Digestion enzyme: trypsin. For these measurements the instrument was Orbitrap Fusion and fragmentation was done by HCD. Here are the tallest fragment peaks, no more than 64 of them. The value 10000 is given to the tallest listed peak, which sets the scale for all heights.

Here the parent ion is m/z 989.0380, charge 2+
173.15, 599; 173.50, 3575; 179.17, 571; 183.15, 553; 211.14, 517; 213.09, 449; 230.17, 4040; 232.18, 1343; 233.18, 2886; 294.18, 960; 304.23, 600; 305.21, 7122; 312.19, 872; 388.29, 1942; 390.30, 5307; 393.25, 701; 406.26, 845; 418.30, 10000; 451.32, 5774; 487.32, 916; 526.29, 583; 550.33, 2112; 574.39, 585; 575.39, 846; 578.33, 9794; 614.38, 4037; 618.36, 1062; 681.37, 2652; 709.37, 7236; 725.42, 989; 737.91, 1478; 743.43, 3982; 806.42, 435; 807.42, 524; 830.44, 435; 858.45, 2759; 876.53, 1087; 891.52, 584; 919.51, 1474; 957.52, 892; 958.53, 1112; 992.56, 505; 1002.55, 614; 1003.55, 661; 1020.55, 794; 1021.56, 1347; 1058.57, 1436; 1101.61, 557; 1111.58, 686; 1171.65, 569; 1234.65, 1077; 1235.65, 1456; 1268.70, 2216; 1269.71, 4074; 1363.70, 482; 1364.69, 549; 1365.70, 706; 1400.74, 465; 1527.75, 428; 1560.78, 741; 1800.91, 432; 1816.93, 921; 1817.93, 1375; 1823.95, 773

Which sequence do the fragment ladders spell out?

Since the precursor at m/z 989.0380 has charge 2+, its neutral mass is 1976.061 Da.

y series | from C-terminus | start H2O + H+ (19.018):
y1 451.32: +432.30 = K(+304.21)
y2 614.38: +163.06 = Y
y3 743.43: +129.05 = E
y4 858.45: +115.02 = D
y5 957.52: +99.07 = V
y6 1058.57: +101.05 = T
y7 1171.65: +113.08 = L/I
y8 1268.70: +97.05 = P
Between the last y ion and the whole peptide (MH+): 708.37 = a gap (residues unknown)

Here is the b series, read from the N-terminus and starting from a proton (1.007):
b1 418.30: +417.29 = L/I with the terminal +304.21
b2 578.33: +160.03 = C(+57.02)
b3 709.37: +131.04 = M
b4 806.42: +97.05 = P
b5 919.51: +113.09 = L/I
b6 1020.55: +101.04 = T
b8 1234.65: +214.10 = possibly D + V (order not shown)
b9 1363.70: +129.05 = E
Last b ion to MH+ minus water: 595.36 = possibly K(+304.21) + Y (order not shown)

The matched peptide is (+304.21)-IC(+57.02)MPLTVDEYK(+304.21), calculated mass 1976.061 Da. The mass differences alone cannot distinguish L from I.

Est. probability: 99%
Fragment ions:
183.15: internal PL-CO
211.14: internal PL
294.18: internal PLT-H2O
305.21: cleaved tag
312.19: internal PLT
390.30: a1
418.30: b1
451.32: y1
526.29: internal PLTVD
550.33: a2
578.33: b2
614.38: y2
681.37: a3
709.37: b3
725.42: y3-H2O
743.43: y3
806.42: b4
858.45: y4
891.52: a5
919.51: b5
957.52: y5
992.56: a6
1002.55: b6-H2O
1003.55: b6-H2O iso1
1020.55: b6
1058.57: y6
1101.61: b7-H2O
1171.65: y7
1234.65: b8
1235.65: b8 iso1
1268.70: y8
1363.70: b9
1364.69: b9 iso1
1365.70: b9 iso2